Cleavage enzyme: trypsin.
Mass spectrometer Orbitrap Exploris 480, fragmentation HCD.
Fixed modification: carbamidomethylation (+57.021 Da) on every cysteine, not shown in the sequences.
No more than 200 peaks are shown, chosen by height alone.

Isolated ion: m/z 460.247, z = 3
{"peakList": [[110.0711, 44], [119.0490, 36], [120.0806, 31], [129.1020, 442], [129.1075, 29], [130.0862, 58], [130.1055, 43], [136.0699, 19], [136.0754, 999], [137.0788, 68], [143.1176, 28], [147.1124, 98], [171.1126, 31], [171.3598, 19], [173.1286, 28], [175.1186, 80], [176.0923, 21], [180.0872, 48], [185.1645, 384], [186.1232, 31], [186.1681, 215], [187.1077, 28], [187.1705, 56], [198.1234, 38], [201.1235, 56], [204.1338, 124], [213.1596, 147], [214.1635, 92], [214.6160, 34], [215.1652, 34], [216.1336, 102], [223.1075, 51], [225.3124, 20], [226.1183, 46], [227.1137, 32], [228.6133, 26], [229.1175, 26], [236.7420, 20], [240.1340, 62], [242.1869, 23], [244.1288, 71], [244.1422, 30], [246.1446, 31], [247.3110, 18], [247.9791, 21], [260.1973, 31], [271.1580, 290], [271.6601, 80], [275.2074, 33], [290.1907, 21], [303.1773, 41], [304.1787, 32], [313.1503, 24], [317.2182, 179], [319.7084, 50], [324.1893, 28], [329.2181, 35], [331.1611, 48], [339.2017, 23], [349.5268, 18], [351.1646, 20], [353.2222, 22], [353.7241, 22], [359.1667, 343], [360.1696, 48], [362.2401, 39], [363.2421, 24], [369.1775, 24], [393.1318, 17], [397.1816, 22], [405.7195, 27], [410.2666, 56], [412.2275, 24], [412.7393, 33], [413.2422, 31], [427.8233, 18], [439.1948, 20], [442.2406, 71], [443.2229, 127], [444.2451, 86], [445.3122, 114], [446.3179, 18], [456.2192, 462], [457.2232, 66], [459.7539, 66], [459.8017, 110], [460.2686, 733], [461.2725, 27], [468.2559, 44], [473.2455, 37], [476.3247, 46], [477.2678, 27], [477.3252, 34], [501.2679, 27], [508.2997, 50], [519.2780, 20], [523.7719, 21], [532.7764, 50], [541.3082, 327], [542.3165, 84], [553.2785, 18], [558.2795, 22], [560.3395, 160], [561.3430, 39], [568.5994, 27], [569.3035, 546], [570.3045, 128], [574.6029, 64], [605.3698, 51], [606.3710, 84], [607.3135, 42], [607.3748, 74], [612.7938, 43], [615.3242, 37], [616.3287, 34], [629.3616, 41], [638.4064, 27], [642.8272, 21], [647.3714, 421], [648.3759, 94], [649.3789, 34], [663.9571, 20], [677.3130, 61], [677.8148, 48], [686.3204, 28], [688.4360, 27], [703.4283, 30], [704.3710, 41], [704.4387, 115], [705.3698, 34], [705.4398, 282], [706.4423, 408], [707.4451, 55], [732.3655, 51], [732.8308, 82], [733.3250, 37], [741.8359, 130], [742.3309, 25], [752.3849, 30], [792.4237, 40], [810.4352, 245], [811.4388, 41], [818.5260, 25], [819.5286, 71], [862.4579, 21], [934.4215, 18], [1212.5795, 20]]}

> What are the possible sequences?
SRDPIYSN[+0.9840]KLGK - 99%

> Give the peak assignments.
129.1020 -> y1-H2O; 130.0862 -> y1-NH3; 130.1055 -> y1-H2O 13C; 136.0754 -> Y immonium; 137.0788 -> Y immonium 13C; 143.1176 -> internal LG-CO; 147.1124 -> y1; 171.1126 -> internal LG; 180.0872 -> b3^2+; 186.1232 -> y2-H2O; 187.1077 -> y2-NH3; 204.1338 -> y2; 216.1336 -> internal N[+0.9840]K-CO; 227.1137 -> b2-NH3; 228.6133 -> b4^2+; 242.1869 -> internal KL; 244.1288 -> internal N[+0.9840]K; 244.1422 -> b2; 313.1503 -> internal SN[+0.9840]K-H2O; 317.2182 -> y3; 324.1893 -> y6^2+; 331.1611 -> internal SN[+0.9840]K; 359.1667 -> b3; 360.1696 -> b3 13C; 405.7195 -> y7^2+; 439.1948 -> b4-NH3; 444.2451 -> internal SN[+0.9840]KL; 445.3122 -> y4; 446.3179 -> y4 13C; 456.2192 -> b4; 457.2232 -> b4 13C; 541.3082 -> a5; 542.3165 -> a5 13C; 560.3395 -> y5; 561.3430 -> y5 13C; 569.3035 -> b5; 570.3045 -> b5 13C; 629.3616 -> y6-H2O; 647.3714 -> y6; 648.3759 -> y6 13C; 649.3789 -> y6 13C2; 704.3710 -> a6; 705.3698 -> a6 13C; 732.3655 -> b6; 792.4237 -> y7-H2O; 810.4352 -> y7; 811.4388 -> y7 13C; 934.4215 -> b8

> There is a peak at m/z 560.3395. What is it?
m/z 560.3395 represents y5, namely the last 5 residues (NKLGK), charge 1+.

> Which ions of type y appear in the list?
y1, y2, y3, y4, y5, y6 and y7.